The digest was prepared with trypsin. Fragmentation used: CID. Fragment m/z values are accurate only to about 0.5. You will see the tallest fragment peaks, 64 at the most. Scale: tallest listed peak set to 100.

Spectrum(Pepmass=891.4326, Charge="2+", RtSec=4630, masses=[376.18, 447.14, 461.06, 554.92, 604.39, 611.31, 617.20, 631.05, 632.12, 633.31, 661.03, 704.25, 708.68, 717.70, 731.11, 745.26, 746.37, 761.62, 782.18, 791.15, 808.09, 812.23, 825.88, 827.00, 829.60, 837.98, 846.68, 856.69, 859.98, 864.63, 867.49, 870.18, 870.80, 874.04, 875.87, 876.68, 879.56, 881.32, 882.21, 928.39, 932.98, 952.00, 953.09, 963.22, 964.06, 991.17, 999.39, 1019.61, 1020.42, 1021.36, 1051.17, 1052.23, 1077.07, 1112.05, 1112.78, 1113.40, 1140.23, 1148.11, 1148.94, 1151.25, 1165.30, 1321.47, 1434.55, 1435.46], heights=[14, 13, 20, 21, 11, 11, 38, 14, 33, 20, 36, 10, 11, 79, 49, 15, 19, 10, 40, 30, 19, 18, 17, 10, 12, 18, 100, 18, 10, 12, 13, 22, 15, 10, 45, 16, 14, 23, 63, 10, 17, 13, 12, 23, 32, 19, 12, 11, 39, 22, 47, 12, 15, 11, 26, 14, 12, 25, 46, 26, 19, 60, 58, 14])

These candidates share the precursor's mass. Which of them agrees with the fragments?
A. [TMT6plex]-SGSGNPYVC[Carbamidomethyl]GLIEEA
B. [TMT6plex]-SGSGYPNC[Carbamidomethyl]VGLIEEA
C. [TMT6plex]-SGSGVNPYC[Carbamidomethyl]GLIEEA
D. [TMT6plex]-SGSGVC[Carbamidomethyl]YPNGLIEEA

[TMT6plex]-SGSGVNPYC[Carbamidomethyl]GLIEEA, candidate C.

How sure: confident
Assigned peaks: prec-H2O++ = 882.21 | y12+ = 1321.47 | b12+ = 1434.55 | b6+ = 731.11 | y9+ = 1051.17 | b5+ = 617.20 | y7+ = 791.15 | b9+ = 1151.25 | y4+ or b3+ = 461.06 | y10+ = 1165.30 | b12+ isotope = 1435.46 | y6+ = 631.05 | y9+ isotope = 1052.23